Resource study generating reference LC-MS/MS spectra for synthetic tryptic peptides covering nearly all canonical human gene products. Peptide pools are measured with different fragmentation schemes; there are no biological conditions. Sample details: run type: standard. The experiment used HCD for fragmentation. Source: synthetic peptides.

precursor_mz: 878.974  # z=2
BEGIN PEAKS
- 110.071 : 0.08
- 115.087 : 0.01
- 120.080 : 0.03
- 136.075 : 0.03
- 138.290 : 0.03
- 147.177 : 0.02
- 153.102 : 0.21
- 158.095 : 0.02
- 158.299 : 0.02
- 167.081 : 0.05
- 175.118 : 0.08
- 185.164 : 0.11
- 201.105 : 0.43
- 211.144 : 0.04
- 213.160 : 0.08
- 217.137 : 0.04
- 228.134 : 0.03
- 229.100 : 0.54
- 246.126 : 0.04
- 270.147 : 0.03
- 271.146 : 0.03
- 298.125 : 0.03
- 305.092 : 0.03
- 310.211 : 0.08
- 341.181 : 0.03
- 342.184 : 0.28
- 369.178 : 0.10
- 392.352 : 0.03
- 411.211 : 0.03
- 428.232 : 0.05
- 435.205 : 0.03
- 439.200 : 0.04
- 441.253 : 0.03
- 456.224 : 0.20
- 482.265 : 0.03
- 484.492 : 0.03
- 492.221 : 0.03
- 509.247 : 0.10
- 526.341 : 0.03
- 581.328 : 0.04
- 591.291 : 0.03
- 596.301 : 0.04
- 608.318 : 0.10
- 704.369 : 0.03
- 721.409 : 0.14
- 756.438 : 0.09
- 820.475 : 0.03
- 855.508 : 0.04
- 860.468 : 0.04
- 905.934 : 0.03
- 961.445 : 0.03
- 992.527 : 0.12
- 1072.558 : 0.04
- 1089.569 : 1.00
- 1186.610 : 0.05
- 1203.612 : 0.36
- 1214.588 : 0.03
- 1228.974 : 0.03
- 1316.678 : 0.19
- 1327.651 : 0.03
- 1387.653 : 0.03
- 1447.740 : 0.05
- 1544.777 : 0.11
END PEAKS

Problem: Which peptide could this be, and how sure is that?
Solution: VLPMLNPDGVIVGNYR
Confidence: 99%

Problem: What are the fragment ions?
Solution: 175.118 y(1); 509.247 y(4); 608.318 y(5); 721.409 y(6); 820.475 y(7); 992.527 y(9); 1089.569 y(10); 1203.612 y(11); 1316.678 y(12); 1447.740 y(13); 1544.777 y(14); 213.160 b(2); 310.211 b(3); 441.253 b(4); 158.095 y(1)-NH3; 435.205 y(3)-NH3; 492.221 y(4)-NH3; 591.291 y(5)-NH3; 704.369 y(6)-NH3; 860.468 y(8)-NH3; 1072.558 y(10)-NH3; 185.164 a(2); 201.105 internal PM-CO; 211.144 internal LP; 228.134 internal LN; 229.100 internal PM; 342.184 internal LPM; 369.178 internal PDGV; 581.328 internal PDGVIV; 136.075 immonium Y

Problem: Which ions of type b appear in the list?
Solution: b2, b3 and b4.